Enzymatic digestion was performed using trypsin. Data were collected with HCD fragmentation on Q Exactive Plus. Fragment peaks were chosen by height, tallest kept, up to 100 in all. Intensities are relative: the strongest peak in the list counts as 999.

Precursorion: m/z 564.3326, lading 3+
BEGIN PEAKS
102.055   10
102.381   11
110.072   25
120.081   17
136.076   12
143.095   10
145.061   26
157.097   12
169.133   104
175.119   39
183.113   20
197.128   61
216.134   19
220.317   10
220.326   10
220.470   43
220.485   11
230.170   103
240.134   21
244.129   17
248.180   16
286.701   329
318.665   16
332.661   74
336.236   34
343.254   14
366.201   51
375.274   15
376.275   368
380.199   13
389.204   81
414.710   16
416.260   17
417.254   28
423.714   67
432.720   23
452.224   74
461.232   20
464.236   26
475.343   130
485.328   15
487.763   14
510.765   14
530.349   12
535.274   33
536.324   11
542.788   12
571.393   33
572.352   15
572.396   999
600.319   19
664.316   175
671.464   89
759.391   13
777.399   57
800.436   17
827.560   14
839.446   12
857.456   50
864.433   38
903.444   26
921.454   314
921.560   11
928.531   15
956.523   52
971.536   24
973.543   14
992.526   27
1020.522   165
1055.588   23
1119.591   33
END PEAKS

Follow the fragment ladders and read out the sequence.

Taking the precursor at m/z 564.3326 with its charge of 3+, we get a neutral mass of 1689.976 Da.

y-ion series, C-terminus onward, starting at 19.018 (water plus a proton):
y1 376.275: +357.257 = K(+229.16)
y2 475.343: +99.068 = V
y3 572.396: +97.053 = P
y4 671.464: +99.068 = V
y(n) 827.560: +156.096 = a gap that fits R, or G + V (order open)
Difference between MH+ and the last y ion: 863.42 = a gap of unknown composition

b ladder, starting at 1.007 for a proton, read from the N-terminus:
b2 464.236: +463.229 = a gap that fits M(+15.99) + S, after taking off the terminal +229.16 (order open)
b3 535.274: +71.038 = A
b4 664.316: +129.042 = E
b5 777.399: +113.083 = L/I
b6 864.433: +87.034 = S
b7 921.454: +57.021 = G
b8 1020.522: +99.068 = V
b9 1119.591: +99.069 = V
Mass difference, last b ion to MH+ minus H2O: 553.38 = a gap of unknown composition

Putting the steps together: [gap 463.229]AELSGVVPVK[TMT6plex]. This is not a full sequence. Leu and Ile weigh the same, so both are written L.

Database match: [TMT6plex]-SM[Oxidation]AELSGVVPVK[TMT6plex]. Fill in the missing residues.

463.229: [TMT6plex]-SM[Oxidation], 463.230 by calculation
Whole peptide: calculated 1689.974 Da, measured 1689.976.

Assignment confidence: 99%
What each peak is:
  102.055 E immonium
  145.061 int. SG
  157.097 int. GV
  169.133 int. VP-CO
  197.128 int. VP
  230.170 tag ion
  244.129 int. SGV
  286.701 y3^2
  336.236 y4^2
  376.275 y1
  464.236 b2
  475.343 y2
  535.274 b3
  572.396 y3
  600.319 b4-CH4SO
  664.316 b4
  671.464 y4
  759.391 b5-H2O
  777.399 b5
  800.436 b6-CH4SO
  827.560 y6
  857.456 b7-CH4SO
  864.433 b6
  903.444 b7-H2O
  921.454 b7
  956.523 b8-CH4SO
  992.526 a8
  1020.522 b8
  1055.588 b9-CH4SO
  1119.591 b9